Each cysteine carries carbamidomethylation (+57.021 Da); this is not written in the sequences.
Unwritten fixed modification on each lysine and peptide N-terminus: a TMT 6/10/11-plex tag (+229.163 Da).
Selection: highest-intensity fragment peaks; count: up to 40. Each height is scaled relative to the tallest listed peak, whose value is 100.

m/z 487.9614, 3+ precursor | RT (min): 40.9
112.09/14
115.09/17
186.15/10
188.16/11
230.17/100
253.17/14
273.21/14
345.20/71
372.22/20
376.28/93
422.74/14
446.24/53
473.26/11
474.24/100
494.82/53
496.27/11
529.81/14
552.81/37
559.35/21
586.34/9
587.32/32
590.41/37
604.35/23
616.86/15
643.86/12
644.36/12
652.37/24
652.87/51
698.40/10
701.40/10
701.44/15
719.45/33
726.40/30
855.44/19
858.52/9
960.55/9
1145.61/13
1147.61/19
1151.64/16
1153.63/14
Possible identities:
* DELRETLK	almost certain
Formula: C58[13C]8H114N14[15N]2O20; Calculated mass: 1460.8604 Da; Error: +1.3 ppm; Bond coverage: 6 of 7; Measured neutral mass: 1460.862 Da; Residues the ladder does not order: T6-L7
Annotated peaks: 474.24 is b2, 230.17 is cleaved tag, 376.28 is y1, 345.20 is b1, 494.82 is y6++, 446.24 is a2, 590.41 is y3, 719.45 is y4, 587.32 is b3, 726.40 is b4-NH3, 559.35 is y7++, 372.22 is b4++, 855.44 is b5-NH3, 701.44 is y4-H2O, 112.09 is immonium R-NH3, 858.52 is y5-NH3

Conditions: Taxon: Homo sapiens. Proteins were proteolysed with trypsin. The instrument in this experiment was Q Exactive HF; ions were fragmented by HCD.